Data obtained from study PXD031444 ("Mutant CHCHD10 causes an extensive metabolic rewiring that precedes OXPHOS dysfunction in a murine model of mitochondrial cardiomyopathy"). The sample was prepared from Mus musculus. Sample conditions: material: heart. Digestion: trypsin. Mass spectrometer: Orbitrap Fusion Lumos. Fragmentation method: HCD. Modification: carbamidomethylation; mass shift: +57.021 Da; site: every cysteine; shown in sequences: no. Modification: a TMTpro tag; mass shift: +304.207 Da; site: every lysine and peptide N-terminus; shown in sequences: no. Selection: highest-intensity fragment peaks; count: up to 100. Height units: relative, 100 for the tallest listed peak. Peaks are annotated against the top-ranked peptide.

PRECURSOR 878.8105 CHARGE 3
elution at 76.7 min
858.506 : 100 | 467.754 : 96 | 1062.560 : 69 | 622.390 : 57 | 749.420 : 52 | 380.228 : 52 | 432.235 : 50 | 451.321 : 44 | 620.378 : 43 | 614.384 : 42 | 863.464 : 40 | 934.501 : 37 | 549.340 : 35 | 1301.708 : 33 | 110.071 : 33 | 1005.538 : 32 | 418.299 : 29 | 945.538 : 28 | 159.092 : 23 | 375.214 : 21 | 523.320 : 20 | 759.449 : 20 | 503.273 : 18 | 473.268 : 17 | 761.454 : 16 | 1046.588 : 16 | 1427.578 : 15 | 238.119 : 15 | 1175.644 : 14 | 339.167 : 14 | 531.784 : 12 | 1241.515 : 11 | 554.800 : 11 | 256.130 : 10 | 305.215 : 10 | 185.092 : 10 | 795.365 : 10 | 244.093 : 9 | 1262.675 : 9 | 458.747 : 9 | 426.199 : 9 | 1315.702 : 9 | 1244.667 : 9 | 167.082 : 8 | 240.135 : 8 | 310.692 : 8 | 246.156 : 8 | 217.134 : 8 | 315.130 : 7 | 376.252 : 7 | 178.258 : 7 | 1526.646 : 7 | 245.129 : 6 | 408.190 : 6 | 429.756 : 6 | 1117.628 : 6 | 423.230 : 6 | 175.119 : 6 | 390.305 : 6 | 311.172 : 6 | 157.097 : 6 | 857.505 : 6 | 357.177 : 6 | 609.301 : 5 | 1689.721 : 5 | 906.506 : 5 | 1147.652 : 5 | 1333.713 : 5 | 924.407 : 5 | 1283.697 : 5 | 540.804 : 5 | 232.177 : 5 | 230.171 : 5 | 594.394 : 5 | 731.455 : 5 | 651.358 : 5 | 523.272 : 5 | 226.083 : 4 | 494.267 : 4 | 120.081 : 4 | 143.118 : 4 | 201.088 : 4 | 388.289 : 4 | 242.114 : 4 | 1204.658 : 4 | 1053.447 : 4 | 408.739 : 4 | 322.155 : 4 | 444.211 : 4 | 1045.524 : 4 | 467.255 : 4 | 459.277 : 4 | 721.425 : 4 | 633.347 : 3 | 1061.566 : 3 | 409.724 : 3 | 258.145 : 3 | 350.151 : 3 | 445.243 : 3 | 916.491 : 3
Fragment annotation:
* 451.32 = y_1 +K
* 614.38 = y_2 +Y
* 761.45 = y_3 +F
* 858.51 = y_4 +P
* 429.76 = y_4^2+
* 945.54 = y_5 +S
* 473.27 = y_5^2+
* 1046.59 = y_6 +T
* 1117.63 = y_7 +A
* 1204.66 = y_8 +S
* 1301.71 = y_9 +P
* 651.36 = y_9^2+
* 418.30 = b_1 +I
* 549.34 = b_2 +M
* 620.38 = b_3 +A
* 749.42 = b_4 +E
* 863.46 = b_5 +N
* 934.50 = b_6 +A
* 1005.54 = b_7 +A
* 1062.56 = b_8 +G
* 1175.64 = b_9 +I
* 1262.68 = b_10 +S
* 1333.71 = b_11 +A
* 1283.70 = y_9-H2O
* 916.49 = b_6-H2O
* 1045.52 = b_8-NH3
* 1244.67 = b_10-H2O
* 1315.70 = b_11-H2O
* 390.31 = a_1
* 721.43 = a_4
* 906.51 = a_6
* 1147.65 = a_9
* 157.10 = int. PS-CO
* 167.08 = int. PS-H2O
* 185.09 = int. PS
* 201.09 = int. AE
* 217.13 = int. PF-CO
* 226.08 = int. EN-H2O
* 238.12 = int. SAP-H2O
* 240.14 = int. GIS-H2O
* 244.09 = int. EN
* 245.13 = int. PF
* 256.13 = int. SAP
* 258.15 = int. GIS
* 315.13 = int. AEN
* 357.18 = int. PSAT
* 408.19 = int. PFY
* 444.21 = int. PSATS
* 120.08 = imm. F
* 305.22 = tag ion
Leading candidate: IMAENAAGISAPSATSPFYK
Confidence in the match: 99%
Elemental formula: C106[13C]14H190N24[15N]4O35S
Theoretical neutral mass: 2633.4020 Da
Error: +2.9 ppm
Explained intensity: 58%
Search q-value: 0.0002
Protein match: Titin (Ttn, A2ASS6)
Species: Mus musculus
Measured neutral mass: 2633.410 Da
Order taken from the database: none
Likely also present: AFVHWYVGEGMEEGEFSEAR (3+), giving y_1 175.12, y_2 246.16, b_2 523.32, y_5 609.30, b_3 622.39, b_4 759.45, y_7 795.37, y_8 924.41, y_9 1053.45, y_11 1241.52, y_13 1427.58, y_14 1526.65, y_15 1689.72